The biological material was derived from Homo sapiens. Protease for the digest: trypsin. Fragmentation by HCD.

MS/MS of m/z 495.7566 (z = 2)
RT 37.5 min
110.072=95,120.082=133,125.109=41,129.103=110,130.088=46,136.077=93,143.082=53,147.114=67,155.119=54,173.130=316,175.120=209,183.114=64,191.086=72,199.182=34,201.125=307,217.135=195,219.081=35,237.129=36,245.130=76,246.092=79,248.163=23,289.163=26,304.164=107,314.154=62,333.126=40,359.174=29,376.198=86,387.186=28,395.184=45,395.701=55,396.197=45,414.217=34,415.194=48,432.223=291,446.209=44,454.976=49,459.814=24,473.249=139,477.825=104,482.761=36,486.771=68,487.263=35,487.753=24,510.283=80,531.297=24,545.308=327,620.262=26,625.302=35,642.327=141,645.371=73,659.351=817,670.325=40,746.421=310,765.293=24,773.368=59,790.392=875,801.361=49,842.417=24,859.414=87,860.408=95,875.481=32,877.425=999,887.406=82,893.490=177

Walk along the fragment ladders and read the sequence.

Neutral mass 989.499 Da (precursor m/z 495.7566, 2+).

y ladder, read from the C-terminal end, beginning with water plus a proton (19.018):
y1 175.120: +156.102 = R
y2 304.164: +129.044 = E
y3 432.223: +128.059 = Q
y4 545.308: +113.085 = L/I
y5 659.351: +114.043 = N
y6 790.392: +131.041 = M
y7 877.425: +87.033 = S
Subtract the last y ion from the whole peptide (MH+): 113.08 = L/I

With a proton (1.007) as the starting point, the b ladder from the N-terminus reads:
b2 201.125: +200.118 = a gap that may be L/I + S, or T + V (this step gives no order)
b4 446.209: +245.084 = a gap that may be M + N (this step gives no order)

The assignment is LSMNLQER, and calculation gives its mass as 989.496 Da. The mass differences alone cannot distinguish L from I.

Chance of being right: 99%
Ions assigned: 173.130: a_2, 175.120: y_1, 183.114: b_2-H2O, 191.086: internal SM-CO, 201.125: b_2, 219.081: internal SM, 246.092: internal MN, 304.164: y_2, 314.154: b_3-H2O, 333.126: internal SMN, 359.174: internal MNL, 387.186: y_6-NH3²⁺, 395.701: y_6²⁺, 414.217: y_3-H2O, 415.194: y_3-NH3, 432.223: y_3, 446.209: b_4, 545.308: y_4, 642.327: y_5-NH3, 659.351: y_5, 670.325: b_6-NH3, 773.368: y_6-NH3, 790.392: y_6, 859.414: y_7-H2O, 877.425: y_7